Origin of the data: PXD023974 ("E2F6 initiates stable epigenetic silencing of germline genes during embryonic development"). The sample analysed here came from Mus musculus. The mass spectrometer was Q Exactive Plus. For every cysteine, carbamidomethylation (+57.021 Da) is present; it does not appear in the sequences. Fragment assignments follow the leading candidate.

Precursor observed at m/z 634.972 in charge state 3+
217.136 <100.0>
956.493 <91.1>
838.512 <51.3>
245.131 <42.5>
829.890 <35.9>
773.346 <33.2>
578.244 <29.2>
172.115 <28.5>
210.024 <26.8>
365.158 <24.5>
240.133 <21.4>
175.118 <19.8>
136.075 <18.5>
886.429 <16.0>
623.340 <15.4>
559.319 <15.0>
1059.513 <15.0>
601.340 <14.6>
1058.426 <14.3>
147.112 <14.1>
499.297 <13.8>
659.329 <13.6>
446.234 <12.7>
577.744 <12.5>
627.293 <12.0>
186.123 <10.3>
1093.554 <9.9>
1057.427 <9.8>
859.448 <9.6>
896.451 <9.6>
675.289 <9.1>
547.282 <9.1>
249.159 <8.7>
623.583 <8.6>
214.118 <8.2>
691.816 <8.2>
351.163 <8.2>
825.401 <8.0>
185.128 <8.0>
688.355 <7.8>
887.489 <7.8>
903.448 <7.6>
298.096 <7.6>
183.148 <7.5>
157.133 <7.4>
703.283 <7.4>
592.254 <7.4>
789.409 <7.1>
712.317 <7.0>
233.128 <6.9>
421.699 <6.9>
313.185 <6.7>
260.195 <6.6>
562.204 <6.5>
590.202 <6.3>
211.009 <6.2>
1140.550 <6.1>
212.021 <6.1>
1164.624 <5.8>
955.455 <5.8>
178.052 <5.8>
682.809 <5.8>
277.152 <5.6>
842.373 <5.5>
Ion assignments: 175.118 = y1; 499.297 = y5; 659.329 = y6; 859.448 = y8; 956.493 = y9; 1093.554 = y10; 547.282 = y10^2+; 627.293 = y11^2+; 691.816 = y12^2+; 773.346 = y13^2+; 829.890 = y14^2+; 886.429 = y15^2+; 245.131 = b2; 682.809 = y12-H2O^2+; 217.136 = a2; 249.159 = internal LY-CO; 277.152 = internal LY; 298.096 = internal CH; 590.202 = internal YECH; 136.075 = imm. Y
Top candidate: MLLYECHPTVCPAGVR (99%)
Theoretical neutral mass: 1901.8950 Da
Explained intensity: 47%
Species: Mus musculus